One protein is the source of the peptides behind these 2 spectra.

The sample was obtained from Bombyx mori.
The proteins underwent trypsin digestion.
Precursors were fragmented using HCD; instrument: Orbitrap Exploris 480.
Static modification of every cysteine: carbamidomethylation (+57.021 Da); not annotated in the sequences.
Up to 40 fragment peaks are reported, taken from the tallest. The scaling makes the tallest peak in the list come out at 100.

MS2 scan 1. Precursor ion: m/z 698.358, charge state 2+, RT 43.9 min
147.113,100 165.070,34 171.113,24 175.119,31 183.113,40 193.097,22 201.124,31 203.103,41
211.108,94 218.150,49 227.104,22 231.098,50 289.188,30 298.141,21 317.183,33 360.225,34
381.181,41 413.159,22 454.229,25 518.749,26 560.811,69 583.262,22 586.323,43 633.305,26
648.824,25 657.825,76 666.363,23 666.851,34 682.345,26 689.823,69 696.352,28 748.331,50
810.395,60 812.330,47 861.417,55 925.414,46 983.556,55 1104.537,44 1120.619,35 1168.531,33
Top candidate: M(+15.99)QHGLINPEAAAK
Confidence: very high, 99%
Assigned peaks:
147.113,100(y1) 165.070,34(?) 171.113,24(?) 175.119,31(?) 183.113,40(?) 193.097,22(?) 201.124,31(y2-NH3) 203.103,41(?)
211.108,94(?) 218.150,49(y2) 227.104,22(?) 231.098,50(?) 289.188,30(y3) 298.141,21(int. PEA) 317.183,33(?) 360.225,34(y4)
381.181,41(?) 413.159,22(b3) 454.229,25(b8 2+) 518.749,26(b9 2+) 560.811,69(y11 2+) 583.262,22(b5) 586.323,43(y6) 633.305,26(?)
648.824,25(?) 657.825,76(?) 666.363,23(p-CH4SO 2+) 666.851,34(?) 682.345,26(?) 689.823,69(?) 696.352,28(b6) 748.331,50(?)
810.395,60(b7) 812.330,47(?) 861.417,55(?) 925.414,46(?) 983.556,55(y10) 1104.537,44(?) 1120.619,35(y11) 1168.531,33(?)

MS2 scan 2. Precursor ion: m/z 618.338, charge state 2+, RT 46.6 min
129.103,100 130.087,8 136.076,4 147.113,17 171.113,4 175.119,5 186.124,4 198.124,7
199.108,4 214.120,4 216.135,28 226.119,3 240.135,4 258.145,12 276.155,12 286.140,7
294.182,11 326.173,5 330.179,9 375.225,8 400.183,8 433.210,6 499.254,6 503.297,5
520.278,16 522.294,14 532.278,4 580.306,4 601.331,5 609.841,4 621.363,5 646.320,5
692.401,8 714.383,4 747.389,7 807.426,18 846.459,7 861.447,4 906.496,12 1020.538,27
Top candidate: SKNVDAVFVEK
Confidence: very high, 99%
Assigned peaks:
129.103,100(y1-H2O) 130.087,8(y1-NH3) 136.076,4(?) 147.113,17(y1) 171.113,4(int. AV) 175.119,5(?) 186.124,4(int. NV-CO) 198.124,7(b2-H2O)
199.108,4(b2-NH3) 214.120,4(int. NV) 216.135,28(b2) 226.119,3(?) 240.135,4(?) 258.145,12(y2-H2O) 276.155,12(y2) 286.140,7(int. VDA)
294.182,11(?) 326.173,5(?) 330.179,9(b3) 375.225,8(y3) 400.183,8(int. NVDA) 433.210,6(int. DAVF) 499.254,6(?) 503.297,5(?)
520.278,16(?) 522.294,14(y4) 532.278,4(?) 580.306,4(?) 601.331,5(?) 609.841,4(?) 621.363,5(y5) 646.320,5(?)
692.401,8(y6) 714.383,4(b7) 747.389,7(?) 807.426,18(y7) 846.459,7(?) 861.447,4(b8) 906.496,12(y8) 1020.538,27(y9)

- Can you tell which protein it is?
  Sex-specific storage-protein 2 (SP2, P20613).

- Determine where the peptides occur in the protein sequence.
  SKNVDAVFVEK (27-37), MQHGLINPEAAAK (184-196).

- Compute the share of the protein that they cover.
  The sequence coverage is 24 of 704 residues, equal to 3%.